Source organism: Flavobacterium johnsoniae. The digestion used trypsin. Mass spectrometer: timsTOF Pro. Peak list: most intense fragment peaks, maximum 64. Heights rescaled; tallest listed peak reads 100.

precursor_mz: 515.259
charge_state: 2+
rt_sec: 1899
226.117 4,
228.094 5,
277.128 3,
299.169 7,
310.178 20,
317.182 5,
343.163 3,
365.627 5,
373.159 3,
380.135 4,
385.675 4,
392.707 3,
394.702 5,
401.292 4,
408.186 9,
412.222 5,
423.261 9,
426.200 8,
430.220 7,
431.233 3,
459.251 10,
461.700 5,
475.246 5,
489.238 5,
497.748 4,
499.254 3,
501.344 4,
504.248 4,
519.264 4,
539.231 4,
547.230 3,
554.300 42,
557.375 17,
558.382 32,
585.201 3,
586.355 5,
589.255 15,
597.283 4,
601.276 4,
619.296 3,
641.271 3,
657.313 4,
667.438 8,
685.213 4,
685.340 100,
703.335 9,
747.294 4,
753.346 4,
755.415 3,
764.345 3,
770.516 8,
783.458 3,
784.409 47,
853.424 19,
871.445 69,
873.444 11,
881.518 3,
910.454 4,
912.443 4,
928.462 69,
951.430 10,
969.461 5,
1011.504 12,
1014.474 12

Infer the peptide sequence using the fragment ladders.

The precursor ion (m/z 515.259, charge 2+) has a neutral mass of 1028.503 Da.

y series, C-terminal residue first, counted from water plus a proton (19.018):
y2 310.178: +291.160 = possibly K + Y
y3 423.261: +113.083 = L/I
y4 554.300: +131.039 = M
y5 685.340: +131.040 = M
y6 784.409: +99.069 = V
y7 871.445: +87.036 = S
y8 928.462: +57.017 = G
Beyond the last y ion, up to the whole peptide (MH+): 101.05 = T

Combined: TGSVMML<gap 291.160>. These steps give only the mass of each gap. Leu and Ile weigh the same, so both are written L.

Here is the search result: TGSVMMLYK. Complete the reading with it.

Gap 291.160 -> YK (291.158)
Peptide mass: 1028.503 Da (calculated).

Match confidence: almost certain
Annotation:
* 228.094 = b3-18
* 310.178 = y2
* 392.707 = y6^2+
* 423.261 = y3
* 539.231 = int MMLY
* 554.300 = y4
* 685.340 = y5
* 784.409 = y6
* 853.424 = y7-18
* 871.445 = y7
* 910.454 = y8-18
* 928.462 = y8